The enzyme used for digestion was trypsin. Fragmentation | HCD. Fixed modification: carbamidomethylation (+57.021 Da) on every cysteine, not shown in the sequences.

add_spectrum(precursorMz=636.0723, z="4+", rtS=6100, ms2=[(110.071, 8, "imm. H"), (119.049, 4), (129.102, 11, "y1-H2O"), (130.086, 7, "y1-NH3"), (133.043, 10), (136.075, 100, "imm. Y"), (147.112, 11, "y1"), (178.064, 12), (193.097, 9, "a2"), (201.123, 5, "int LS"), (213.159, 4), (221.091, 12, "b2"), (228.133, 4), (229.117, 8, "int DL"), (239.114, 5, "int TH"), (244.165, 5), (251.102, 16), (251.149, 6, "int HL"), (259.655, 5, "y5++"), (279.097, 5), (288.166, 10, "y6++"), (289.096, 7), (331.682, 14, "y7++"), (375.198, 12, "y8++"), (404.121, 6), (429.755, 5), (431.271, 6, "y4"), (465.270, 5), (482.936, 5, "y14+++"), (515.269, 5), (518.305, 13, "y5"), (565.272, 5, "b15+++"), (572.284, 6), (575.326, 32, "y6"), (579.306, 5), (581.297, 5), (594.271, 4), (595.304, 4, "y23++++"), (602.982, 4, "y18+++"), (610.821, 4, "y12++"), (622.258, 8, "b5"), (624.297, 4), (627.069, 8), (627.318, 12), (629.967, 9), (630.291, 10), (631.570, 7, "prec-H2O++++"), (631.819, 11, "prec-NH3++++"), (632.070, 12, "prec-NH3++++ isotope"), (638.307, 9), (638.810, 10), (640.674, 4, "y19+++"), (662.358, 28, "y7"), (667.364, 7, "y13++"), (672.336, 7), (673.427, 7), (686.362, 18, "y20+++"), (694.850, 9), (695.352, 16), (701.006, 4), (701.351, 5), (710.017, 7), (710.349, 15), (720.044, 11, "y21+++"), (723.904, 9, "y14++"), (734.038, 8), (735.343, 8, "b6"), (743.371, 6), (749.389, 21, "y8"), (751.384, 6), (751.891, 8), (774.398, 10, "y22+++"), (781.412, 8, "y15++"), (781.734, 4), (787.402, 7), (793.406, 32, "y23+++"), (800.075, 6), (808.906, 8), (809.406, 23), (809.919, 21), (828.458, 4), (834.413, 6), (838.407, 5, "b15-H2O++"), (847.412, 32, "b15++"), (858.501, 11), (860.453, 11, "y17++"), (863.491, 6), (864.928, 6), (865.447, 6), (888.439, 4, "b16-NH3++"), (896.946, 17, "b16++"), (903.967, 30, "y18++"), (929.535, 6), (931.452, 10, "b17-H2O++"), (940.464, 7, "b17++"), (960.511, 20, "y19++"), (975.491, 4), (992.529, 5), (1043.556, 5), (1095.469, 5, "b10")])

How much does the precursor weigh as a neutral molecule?
2540.260 Da = 4 × (m/z − 1.00728).

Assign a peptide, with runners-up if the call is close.
YGYTHLSTGDLLRSEVSSGSARGK, probability 99%